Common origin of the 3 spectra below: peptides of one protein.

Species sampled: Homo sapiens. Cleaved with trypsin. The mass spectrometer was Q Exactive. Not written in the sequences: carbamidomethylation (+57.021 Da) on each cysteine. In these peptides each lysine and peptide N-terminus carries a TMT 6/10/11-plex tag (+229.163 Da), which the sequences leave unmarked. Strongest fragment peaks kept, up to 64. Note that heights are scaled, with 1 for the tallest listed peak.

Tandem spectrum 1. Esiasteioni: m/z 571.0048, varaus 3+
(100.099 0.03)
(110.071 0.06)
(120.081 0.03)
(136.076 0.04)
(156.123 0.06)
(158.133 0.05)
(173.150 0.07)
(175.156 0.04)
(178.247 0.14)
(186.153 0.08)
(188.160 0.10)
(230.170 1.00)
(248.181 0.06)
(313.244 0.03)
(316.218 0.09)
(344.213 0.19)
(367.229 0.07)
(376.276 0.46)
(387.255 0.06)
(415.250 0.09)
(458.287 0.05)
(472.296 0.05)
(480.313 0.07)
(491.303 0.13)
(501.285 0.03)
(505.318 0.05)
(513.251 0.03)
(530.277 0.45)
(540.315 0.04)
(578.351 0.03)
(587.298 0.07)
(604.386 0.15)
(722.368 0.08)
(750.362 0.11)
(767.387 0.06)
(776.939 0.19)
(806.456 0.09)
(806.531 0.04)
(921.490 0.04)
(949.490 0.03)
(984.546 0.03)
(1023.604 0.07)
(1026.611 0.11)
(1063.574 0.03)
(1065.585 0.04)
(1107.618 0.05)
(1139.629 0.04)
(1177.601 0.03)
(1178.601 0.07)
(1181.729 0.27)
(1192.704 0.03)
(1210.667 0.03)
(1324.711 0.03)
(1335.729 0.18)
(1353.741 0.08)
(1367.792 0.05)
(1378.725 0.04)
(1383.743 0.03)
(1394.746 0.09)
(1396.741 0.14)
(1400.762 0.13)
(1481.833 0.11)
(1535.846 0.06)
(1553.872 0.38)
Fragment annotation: {"376.276": "y1", "491.303": "y2", "604.386": "y3", "1181.729": "y6", "1367.792": "y8", "344.213": "b1", "415.250": "b2", "530.277": "b3", "587.298": "b4", "750.362": "b5", "1107.618": "b6", "1335.729": "b8", "513.251": "b3-NH3", "316.218": "a1", "387.255": "a2", "722.368": "a5", "578.351": "internal GYK", "136.076": "Imm-Y", "230.170": "cleaved tag"}
Leading candidate: NADGYKLDK, probability 99%

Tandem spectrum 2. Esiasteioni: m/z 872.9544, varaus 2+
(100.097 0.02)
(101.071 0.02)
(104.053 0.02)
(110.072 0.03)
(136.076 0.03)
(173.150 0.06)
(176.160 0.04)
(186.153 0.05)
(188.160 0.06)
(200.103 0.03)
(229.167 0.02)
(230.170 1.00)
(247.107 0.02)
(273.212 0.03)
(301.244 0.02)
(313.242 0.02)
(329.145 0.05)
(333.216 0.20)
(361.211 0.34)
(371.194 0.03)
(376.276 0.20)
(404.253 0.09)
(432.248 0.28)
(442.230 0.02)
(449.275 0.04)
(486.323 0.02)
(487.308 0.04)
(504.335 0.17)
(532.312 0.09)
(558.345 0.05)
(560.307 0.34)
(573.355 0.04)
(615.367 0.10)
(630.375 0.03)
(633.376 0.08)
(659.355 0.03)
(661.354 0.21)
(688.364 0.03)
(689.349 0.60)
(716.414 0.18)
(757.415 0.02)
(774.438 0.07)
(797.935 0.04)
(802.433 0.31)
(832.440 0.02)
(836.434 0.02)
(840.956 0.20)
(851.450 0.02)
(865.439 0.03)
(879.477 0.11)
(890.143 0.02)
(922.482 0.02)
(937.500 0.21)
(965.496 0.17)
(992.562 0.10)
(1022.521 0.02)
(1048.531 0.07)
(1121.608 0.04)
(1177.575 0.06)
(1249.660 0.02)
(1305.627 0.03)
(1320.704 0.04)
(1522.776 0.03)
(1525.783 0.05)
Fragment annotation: {"376.276": "y1", "504.335": "y2", "633.376": "y3", "361.211": "b1", "432.248": "b2", "560.307": "b3", "689.349": "b4", "802.433": "b5", "965.496": "b6", "486.323": "y2-H2O", "487.308": "y2-NH3", "615.367": "y3-H2O", "716.414": "y4-CH4SO", "879.477": "y5-CH4SO", "992.562": "y6-CH4SO", "1121.608": "y7-CH4SO", "1249.660": "y8-CH4SO", "1320.704": "y9-CH4SO", "1048.531": "b7-CH4SO", "1177.575": "b8-CH4SO", "1305.627": "b9-CH4SO", "333.216": "a1", "404.253": "a2", "532.312": "a3", "661.354": "a4", "774.438": "a5", "937.500": "a6", "840.956": "prec-CH4SO(2+)", "200.103": "internal AQ", "329.145": "internal AQE", "371.194": "internal QEL", "442.230": "internal AQEL", "101.071": "Imm-Q", "104.053": "Imm-M", "136.076": "Imm-Y", "230.170": "cleaved tag"}
Leading candidate: MAQELYM(ox)EQK, probability 99%

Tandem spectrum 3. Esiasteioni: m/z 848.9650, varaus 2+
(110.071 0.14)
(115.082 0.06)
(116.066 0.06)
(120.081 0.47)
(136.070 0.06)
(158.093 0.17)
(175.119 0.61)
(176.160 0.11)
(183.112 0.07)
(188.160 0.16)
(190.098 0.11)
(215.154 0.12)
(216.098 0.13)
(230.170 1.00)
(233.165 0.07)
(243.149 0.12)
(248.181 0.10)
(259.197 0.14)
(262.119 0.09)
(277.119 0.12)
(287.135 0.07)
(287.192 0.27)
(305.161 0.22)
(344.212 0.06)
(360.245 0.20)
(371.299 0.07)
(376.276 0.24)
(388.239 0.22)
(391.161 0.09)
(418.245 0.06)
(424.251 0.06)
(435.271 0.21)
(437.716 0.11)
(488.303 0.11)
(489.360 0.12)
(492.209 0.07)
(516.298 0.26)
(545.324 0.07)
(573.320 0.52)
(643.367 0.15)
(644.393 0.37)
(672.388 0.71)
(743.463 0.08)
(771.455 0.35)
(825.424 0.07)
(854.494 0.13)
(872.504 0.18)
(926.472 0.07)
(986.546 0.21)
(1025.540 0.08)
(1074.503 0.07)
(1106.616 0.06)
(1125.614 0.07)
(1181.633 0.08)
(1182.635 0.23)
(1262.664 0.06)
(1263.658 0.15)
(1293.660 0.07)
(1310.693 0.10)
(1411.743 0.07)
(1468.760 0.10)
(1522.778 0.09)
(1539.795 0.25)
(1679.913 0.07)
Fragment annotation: {"175.119": "y1", "435.271": "y3", "825.424": "y6", "926.472": "y7", "1025.540": "y8", "1181.633": "y10", "287.192": "b1", "388.239": "b2", "516.298": "b3", "573.320": "b4", "672.388": "b5", "771.455": "b6", "872.504": "b7", "986.546": "b8", "1262.664": "b10", "158.093": "y1-NH3", "305.161": "y2-NH3", "418.245": "y3-NH3", "854.494": "b7-H2O", "259.197": "a1", "360.245": "a2", "488.303": "a3", "545.324": "a4", "644.393": "a5", "743.463": "a6", "216.098": "internal TN", "262.119": "internal NF", "277.119": "internal FE", "287.135": "internal TQG", "391.161": "internal NFE", "492.209": "internal TNFE", "120.081": "Imm-F", "230.170": "cleaved tag"}
Leading candidate: GTQGVVTNFEIFR, probability 99%

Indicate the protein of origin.
Eukaryotic translation initiation factor 3 subunit B (EIF3B, P55884).

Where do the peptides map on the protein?
NADGYKLDK (249-257), GTQGVVTNFEIFR (536-548), MAQELYMEQK (763-772).

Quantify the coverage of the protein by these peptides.
4% (32 of 814 residues).